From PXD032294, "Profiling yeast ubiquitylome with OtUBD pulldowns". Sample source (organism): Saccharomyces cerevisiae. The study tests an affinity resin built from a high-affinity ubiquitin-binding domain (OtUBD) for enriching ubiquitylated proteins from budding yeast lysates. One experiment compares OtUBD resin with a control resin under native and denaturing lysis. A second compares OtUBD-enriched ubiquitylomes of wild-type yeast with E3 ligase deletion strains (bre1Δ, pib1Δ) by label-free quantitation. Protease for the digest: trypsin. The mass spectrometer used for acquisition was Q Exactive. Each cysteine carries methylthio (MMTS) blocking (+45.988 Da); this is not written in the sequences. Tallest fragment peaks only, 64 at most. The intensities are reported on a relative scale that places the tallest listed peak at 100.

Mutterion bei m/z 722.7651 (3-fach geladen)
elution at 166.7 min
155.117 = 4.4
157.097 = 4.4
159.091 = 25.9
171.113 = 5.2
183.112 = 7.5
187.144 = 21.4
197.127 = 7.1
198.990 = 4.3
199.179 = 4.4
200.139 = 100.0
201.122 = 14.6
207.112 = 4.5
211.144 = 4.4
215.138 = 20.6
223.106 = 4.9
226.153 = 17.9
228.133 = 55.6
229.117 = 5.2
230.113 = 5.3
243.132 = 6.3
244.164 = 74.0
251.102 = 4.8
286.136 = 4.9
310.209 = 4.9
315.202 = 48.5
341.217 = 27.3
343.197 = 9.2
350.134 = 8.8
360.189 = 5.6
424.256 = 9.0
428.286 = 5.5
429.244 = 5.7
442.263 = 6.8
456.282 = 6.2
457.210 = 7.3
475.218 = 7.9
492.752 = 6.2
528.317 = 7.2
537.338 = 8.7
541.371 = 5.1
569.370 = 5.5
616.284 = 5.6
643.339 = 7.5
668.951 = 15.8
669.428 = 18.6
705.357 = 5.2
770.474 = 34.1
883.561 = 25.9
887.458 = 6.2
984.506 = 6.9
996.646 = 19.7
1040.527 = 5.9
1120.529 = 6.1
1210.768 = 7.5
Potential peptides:
1. NIITINNTATLLITQIIAPK picked at isotope +1 (90%)
Modified residues: none | Elemental formula: C98H173N25O29 | Calculated mass: 2164.2831 Da | Share of listed intensity explained: 70% | Neutral mass: 2165.273 Da (M+1 peak)
Peak annotations:
* 244.164 = y2 +PK
* 315.202 = y3 +A
* 428.286 = y4 +I
* 541.371 = y5 +I
* 669.428 = y6 +Q
* 770.474 = y7 +T
* 883.561 = y8 +I
* 996.646 = y9 +L
* 1210.768 = y11 +TL
* 228.133 = b2 +NI
* 341.217 = b3 +I
* 442.263 = b4 +T
* 226.153 = y2-H2O
* 424.256 = b4-H2O
* 537.338 = b5-H2O
* 200.139 = a2
* 187.144 = int(IT-CO)
* 197.127 = int(IT-H2O)
* 215.138 = int(IT)
* 230.113 = int(TQ)
* 343.197 = int(ITQ)
* 456.282 = int(LITQ)